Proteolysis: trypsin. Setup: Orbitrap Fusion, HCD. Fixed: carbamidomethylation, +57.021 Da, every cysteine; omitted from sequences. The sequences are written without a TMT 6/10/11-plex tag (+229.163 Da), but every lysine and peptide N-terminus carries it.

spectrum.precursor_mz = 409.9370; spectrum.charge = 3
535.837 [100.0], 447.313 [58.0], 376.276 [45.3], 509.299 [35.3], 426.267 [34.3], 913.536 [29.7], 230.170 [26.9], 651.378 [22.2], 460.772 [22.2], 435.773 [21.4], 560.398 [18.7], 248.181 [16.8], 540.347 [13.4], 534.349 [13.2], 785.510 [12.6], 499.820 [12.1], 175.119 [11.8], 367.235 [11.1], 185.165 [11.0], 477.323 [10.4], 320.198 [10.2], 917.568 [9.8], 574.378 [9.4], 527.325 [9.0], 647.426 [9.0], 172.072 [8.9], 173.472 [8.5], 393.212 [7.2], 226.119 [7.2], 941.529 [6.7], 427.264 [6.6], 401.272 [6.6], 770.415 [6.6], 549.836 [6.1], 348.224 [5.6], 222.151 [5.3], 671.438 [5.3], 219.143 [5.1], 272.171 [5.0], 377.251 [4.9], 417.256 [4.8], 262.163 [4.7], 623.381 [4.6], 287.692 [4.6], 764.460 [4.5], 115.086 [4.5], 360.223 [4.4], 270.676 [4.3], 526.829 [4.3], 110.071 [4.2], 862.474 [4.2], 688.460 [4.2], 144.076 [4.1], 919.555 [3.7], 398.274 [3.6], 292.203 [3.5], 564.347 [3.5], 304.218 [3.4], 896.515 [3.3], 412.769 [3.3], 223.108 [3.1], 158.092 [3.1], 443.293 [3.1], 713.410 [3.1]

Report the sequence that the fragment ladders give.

Neutral precursor mass: 1226.789 Da, from m/z 409.9370 at charge 3+.

The y-ion series, read from the C-terminus, with a start of 19.018 (water plus a proton):
y1 376.276: +357.258 = K(+229.16)
y2 447.313: +71.037 = A
y3 560.398: +113.085 = L/I
y4 688.460: +128.062 = Q
y5 785.510: +97.050 = P
Gap between the last y ion and the whole peptide (MH+): 442.29 = a mass that would fit G + R, or N + V, after taking off the terminal +229.16

b series from the N-terminal end, starting value H+ (1.007):
b2 443.293: +442.286 = a mass that would fit G + R, or N + V, after taking off the terminal +229.16
b3 540.347: +97.054 = P

These singly charged ions give only part of the sequence: {442.286}PQLAK. L = Leu or Ile.

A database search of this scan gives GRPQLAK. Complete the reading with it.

(+229.16)-GR weighs 442.286, for the gap of 442.286.
Peptide mass: 1226.786 Da (calculated).

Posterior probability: 98%
Ions assigned: 222.151: b(2) 2+ | 230.170: whole tag | 262.163: b(3)-NH3 2+ | 270.676: b(3) 2+ | 376.276: y(1) | 426.267: b(2)-NH3 | 443.293: b(2) | 447.313: y(2) | 540.347: b(3) | 560.398: y(3) | 651.378: b(4)-NH3 | 688.460: y(4) | 764.460: b(5)-NH3 | 785.510: y(5)